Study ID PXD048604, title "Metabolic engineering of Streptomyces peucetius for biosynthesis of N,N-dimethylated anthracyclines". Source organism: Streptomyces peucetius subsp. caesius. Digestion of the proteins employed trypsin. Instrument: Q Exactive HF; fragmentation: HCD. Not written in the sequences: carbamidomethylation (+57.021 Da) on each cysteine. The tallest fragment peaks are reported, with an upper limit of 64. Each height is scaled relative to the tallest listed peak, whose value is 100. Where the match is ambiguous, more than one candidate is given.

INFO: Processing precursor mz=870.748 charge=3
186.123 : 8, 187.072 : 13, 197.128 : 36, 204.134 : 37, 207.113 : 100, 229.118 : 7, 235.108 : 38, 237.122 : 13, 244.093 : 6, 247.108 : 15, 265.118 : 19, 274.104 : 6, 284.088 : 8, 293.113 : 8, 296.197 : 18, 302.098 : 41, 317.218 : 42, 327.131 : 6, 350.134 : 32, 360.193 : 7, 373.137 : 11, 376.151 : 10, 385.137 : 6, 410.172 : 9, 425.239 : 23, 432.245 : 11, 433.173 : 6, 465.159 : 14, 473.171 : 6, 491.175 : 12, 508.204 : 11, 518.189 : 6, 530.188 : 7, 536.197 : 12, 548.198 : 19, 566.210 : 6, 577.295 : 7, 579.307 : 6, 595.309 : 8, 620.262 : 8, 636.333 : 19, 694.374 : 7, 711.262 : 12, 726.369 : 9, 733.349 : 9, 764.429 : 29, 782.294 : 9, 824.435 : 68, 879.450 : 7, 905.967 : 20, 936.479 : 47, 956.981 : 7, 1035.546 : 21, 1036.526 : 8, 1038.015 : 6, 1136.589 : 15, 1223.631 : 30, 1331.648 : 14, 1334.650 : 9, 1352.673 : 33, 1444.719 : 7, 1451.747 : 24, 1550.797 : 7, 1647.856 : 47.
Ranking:
#1 YADGEYTYPVVESTVGDKGFDIGK: 99%
Mods: none | Formula: C118H172N26O41 | Calculated mass: 2609.2173 Da | Bond coverage: 19 of 23 | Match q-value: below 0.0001 | Source protein: Citrate synthase (OGH68_12335, A0ABY6I8L1) | Location: 10-33 | Species: Streptomyces peucetius | Measured neutral mass: 2609.222 Da
Annotated peaks:
186.123 : 8 "y2-H2O", 187.072 : 13 "AD internal", 197.128 : 36 "PV internal", 204.134 : 37 "y2", 207.113 : 100 "a2", 229.118 : 7 "VE internal", 235.108 : 38 "b2", 237.122 : 13 "YT-CO internal", 244.093 : 6 "ADG internal", 247.108 : 15 "YT-H2O internal", 265.118 : 19 "YT internal", 274.104 : 6 "?", 284.088 : 8 "DGE-H2O internal", 293.113 : 8 "EY internal", 296.197 : 18 "PVV internal", 302.098 : 41 "DGE internal", 317.218 : 42 "y3", 327.131 : 6 "?", 350.134 : 32 "b3", 360.193 : 7 "YPV internal", 373.137 : 11 "ADGE internal", 376.151 : 10 "?", 385.137 : 6 "?", 410.172 : 9 "?", 425.239 : 23 "PVVE internal", 432.245 : 11 "y4", 433.173 : 6 "?", 465.159 : 14 "DGEY internal", 473.171 : 6 "?", 491.175 : 12 "?", 508.204 : 11 "a5", 518.189 : 6 "b5-H2O", 530.188 : 7 "?", 536.197 : 12 "b5", 548.198 : 19 "?", 566.210 : 6 "?", 577.295 : 7 "?", 579.307 : 6 "y5", 595.309 : 8 "?", 620.262 : 8 "?", 636.333 : 19 "y6", 694.374 : 7 "?", 711.262 : 12 "?", 726.369 : 9 "y14 2+", 733.349 : 9 "?", 764.429 : 29 "y7", 782.294 : 9 "b7-H2O", 824.435 : 68 "y16 2+", 879.450 : 7 "y8", 905.967 : 20 "y17 2+", 936.479 : 47 "y9", 956.981 : 7 "?", 1035.546 : 21 "y10", 1036.526 : 8 "?", 1038.015 : 6 "y19 2+", 1136.589 : 15 "y11", 1223.631 : 30 "y12", 1331.648 : 14 "?", 1334.650 : 9 "y13-H2O", 1352.673 : 33 "y13", 1444.719 : 7 "?", 1451.747 : 24 "y14", 1550.797 : 7 "y15", 1647.856 : 47 "y16".